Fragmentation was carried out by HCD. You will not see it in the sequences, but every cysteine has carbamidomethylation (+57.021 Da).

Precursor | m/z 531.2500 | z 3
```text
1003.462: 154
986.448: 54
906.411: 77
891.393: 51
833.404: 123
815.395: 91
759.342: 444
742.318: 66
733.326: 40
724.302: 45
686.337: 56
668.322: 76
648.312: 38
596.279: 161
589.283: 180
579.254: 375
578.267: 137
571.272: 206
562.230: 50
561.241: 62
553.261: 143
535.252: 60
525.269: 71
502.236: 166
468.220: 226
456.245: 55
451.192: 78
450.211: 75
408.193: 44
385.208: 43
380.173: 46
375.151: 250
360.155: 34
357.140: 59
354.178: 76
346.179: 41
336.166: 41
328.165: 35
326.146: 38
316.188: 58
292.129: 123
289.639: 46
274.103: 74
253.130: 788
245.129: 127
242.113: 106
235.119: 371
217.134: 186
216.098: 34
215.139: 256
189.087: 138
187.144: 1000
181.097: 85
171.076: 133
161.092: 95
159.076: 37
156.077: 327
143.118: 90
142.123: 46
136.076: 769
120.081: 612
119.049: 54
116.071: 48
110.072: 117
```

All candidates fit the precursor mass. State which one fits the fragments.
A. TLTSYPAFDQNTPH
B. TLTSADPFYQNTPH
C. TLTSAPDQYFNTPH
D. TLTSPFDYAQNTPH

B, which is TLTSADPFYQNTPH. Compare the matched b and y ions: 7 for A, 15 for B, 8 for C and 7 for D.

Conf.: 99%
What each peak is: H immonium 110.072; F immonium 120.081; Y immonium 136.076; y1 156.077; SA internal 159.076; TS-CO internal 161.092; TS-H2O internal 171.076; a2 187.144; TS internal 189.087; b2 215.139; NT internal 216.098; PF-CO internal 217.134; y2-H2O 235.119; PF internal 245.129; y2 253.130; SAD internal 274.103; y5-H2O²⁺ 289.639; YQ internal 292.129; b3 316.188; y3-H2O 336.166; y3 354.178; DPF internal 360.155; TSAD internal 375.151; y6²⁺ 380.173; b4-H2O 385.208; PFY internal 408.193; y4-H2O 450.211; y4-NH3 451.192; b5-H2O 456.245; y4 468.220; y8²⁺ 502.236; b6-H2O 571.272; y5-H2O 578.267; y5-NH3 579.254; b6 589.283; y5 596.279; b7-H2O 668.322; b7 686.337; y6-NH3 742.318; y6 759.342; b8-H2O 815.395; b8 833.404; y7 906.411; y8 1003.462